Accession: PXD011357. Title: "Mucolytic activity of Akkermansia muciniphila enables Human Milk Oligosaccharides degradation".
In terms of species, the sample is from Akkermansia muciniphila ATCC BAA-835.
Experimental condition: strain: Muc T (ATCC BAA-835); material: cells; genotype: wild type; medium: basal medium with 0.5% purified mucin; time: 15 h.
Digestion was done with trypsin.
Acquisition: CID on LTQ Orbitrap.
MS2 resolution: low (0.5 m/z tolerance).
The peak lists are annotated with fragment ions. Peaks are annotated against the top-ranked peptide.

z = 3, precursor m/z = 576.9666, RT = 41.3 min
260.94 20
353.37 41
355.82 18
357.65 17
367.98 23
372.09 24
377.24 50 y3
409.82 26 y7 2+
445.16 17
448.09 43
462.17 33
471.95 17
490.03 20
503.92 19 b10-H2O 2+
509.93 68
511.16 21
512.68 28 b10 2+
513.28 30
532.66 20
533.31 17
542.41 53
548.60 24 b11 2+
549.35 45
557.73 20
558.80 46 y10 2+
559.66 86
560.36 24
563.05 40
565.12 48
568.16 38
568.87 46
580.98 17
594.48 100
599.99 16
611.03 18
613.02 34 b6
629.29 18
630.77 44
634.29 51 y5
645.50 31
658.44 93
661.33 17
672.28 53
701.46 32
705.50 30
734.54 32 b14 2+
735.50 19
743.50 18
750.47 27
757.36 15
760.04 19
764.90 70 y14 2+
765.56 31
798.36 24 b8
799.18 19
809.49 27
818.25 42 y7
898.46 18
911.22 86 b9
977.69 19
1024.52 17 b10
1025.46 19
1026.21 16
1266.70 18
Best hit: ISPAMINALIAQEDSR
Est. probability: 90%
Alternatives: -
Mods: none
Chemical formula: C73H125N21O25S
Theoretical neutral mass: 1727.8876 Da
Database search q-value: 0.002
Observed mass: 1727.878 Da
Order taken from the database: I1-S2, P3-I6, N7-A8, Q12-E13, S15-R16